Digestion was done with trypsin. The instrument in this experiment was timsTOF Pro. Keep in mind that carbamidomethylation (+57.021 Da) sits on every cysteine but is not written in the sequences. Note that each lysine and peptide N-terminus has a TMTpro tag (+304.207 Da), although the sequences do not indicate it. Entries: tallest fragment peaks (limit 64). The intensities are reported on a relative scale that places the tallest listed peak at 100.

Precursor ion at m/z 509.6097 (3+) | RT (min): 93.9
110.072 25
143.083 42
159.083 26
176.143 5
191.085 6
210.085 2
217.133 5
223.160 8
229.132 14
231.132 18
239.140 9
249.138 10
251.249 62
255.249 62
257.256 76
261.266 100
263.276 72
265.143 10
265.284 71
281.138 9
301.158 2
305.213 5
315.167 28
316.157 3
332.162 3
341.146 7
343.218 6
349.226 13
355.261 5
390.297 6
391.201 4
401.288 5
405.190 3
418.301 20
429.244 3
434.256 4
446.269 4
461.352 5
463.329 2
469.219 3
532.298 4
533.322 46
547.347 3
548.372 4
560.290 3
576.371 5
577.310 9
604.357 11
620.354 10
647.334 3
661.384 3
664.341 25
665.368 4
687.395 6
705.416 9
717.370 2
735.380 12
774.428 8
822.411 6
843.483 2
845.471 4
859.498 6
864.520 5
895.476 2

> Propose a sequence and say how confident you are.
IDATSASMLASR (0.99)

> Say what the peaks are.
cleaved tag (305.213), y3-NH3 (316.157), a1 (390.297), b1 (418.301), y4-NH3 (429.244), y4 (446.269), b2 (533.322), y5-NH3 (560.290), a3 (576.371), y5 (577.310), b3 (604.357), y6 (664.341), b4-H2O (687.395), b4 (705.416), y7-H2O (717.370), y7 (735.380), b5-H2O (774.428), y8 (822.411), b6-H2O (845.471)